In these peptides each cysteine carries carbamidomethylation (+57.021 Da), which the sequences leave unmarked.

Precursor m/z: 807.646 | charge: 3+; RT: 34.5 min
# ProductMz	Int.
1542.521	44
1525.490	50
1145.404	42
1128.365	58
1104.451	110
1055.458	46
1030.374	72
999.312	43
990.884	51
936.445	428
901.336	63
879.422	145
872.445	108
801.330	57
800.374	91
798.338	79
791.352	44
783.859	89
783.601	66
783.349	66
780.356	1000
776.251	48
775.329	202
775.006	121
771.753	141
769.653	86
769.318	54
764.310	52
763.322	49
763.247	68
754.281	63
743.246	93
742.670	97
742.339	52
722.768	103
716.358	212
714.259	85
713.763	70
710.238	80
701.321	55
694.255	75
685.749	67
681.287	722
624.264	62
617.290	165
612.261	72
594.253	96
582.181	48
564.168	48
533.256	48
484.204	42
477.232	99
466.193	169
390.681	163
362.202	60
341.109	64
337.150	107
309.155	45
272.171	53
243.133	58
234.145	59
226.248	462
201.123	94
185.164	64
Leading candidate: EVS[Phospho]GEQCEEDNQGVVGM[Oxidation]DQSK, secure
Modified residues: phosphorylation on S3 and oxidation on M17
Share of listed intensity explained: 54%
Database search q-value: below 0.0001
Observed mass: 2419.916 Da
Residues whose order the peaks leave open: E1-E5, C7-E8, D10-Q12, S20-K21
Annotated peaks: 201.123 [a2+]; 234.145 [y2+]; 362.202 [y3+]; 390.681 [y7++]; 477.232 [y4+]; 484.204 [b5-H3PO4+]; 564.168 [b5-H2O+]; 582.181 [b5+]; 612.261 [b6-H3PO4+]; 617.290 [y6-CH4SO+]; 624.264 [y5+]; 681.287 [y6+]; 710.238 [b6+]; 716.358 [y7-CH4SO+]; 763.322 [y7-NH3+]; 780.356 [y7+]; 872.445 [y9-CH4SO+]; 879.422 [y8+]; 901.336 [b8-H3PO4+]; 936.445 [y9+]; 999.312 [b8+]; 1030.374 [b9-H3PO4+]; 1128.365 [b9+]; 1145.404 [b10-H3PO4+]; 1525.490 [b13-NH3+]; 1542.521 [b13+]

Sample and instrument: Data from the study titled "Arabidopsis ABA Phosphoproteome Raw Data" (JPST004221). Sample: Arabidopsis thaliana. Sample details: strain: Col-0; genotype: wild type; material: shoot; treatment: abscisic acid (ABA); dose: 50 µM; time: 90 min; extract: phosphopeptide enrichment (HAMMOC). Cleaved with trypsin. Fragmentation was carried out by HCD, with Q Exactive as the instrument.